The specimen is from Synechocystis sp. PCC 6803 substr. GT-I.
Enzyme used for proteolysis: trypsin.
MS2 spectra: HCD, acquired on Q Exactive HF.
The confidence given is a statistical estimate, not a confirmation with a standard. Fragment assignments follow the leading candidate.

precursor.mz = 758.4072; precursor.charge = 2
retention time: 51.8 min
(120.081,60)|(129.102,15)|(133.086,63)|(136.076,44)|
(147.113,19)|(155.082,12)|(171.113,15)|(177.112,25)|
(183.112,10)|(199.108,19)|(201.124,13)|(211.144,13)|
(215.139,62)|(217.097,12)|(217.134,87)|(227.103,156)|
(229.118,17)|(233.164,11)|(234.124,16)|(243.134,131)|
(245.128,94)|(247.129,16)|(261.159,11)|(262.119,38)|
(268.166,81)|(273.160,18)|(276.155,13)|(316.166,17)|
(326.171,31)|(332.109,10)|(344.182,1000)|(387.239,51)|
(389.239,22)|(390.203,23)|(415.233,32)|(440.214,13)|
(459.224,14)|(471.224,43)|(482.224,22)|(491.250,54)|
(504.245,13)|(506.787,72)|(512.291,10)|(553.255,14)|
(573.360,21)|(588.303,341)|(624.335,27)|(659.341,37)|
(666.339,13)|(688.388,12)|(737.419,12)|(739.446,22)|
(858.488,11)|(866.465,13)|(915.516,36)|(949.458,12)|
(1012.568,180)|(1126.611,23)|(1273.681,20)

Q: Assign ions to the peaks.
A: 147.113 is y(1) | 276.155 is y(2) | 389.239 is y(3) | 573.360 is y(5) | 688.388 is y(6) | 858.488 is y(8) | 915.516 is y(9) | 1012.568 is y(10) | 506.787 is y(10)++ | 1126.611 is y(11) | 1273.681 is y(12) | 243.134 is b(2) | 390.203 is b(3) | 504.245 is b(4) | 129.102 is y(1)-H2O | 215.139 is a(2) | 440.214 is int. PGVAD | 120.081 is immonium F

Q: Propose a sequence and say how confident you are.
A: LEFNPGVADAIIEK
Reliability: very strong, 99%

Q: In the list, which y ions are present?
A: y1, y2, y3, y5, y6, y8, y9, y10, y11 and y12.

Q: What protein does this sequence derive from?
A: DNA gyrase subunit B (gyrB, P77966), residues 367 to 380.